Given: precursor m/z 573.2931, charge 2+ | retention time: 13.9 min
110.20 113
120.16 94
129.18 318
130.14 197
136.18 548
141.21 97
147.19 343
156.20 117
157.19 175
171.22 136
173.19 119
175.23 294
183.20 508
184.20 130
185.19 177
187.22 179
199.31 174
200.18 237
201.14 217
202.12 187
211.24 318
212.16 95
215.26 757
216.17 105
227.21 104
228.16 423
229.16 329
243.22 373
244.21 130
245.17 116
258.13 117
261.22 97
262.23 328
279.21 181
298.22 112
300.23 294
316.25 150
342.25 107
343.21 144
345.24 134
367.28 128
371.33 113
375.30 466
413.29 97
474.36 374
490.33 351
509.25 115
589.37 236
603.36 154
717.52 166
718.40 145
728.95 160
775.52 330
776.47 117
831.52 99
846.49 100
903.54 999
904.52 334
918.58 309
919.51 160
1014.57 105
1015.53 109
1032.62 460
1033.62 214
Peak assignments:
y1 +K 147.19
y2 +D 262.23
y3 +L 375.30
y4 +D 490.33
y5 +L 603.36
y6 +N 717.52
y7 +N 831.52
y8 +S 918.58
y9 +N 1032.62
b2 +LN 228.16
y1-H2O 129.18
y9-H2O 1014.57
y9-NH3 1015.53
b2-NH3 211.24
b3-NH3 298.22
a2 200.18
y8 13C 919.51
y9 13C 1033.62
Candidate: LNSNNLDLDK
Match probability: 0.99
Lower-ranked matches: nothing close
Precursor error: -0.7 ppm; Residues whose order the peaks leave open: none

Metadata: The origin of the sample is Apis mellifera. The sample: material: hemocytes; extract: cell-surface tryptic shaving peptides. Proteolytic enzyme: trypsin. Recorded with HCD fragmentation (instrument: Orbitrap Exploris 240). Fragments were measured at unit resolution, so match them within 0.5 m/z.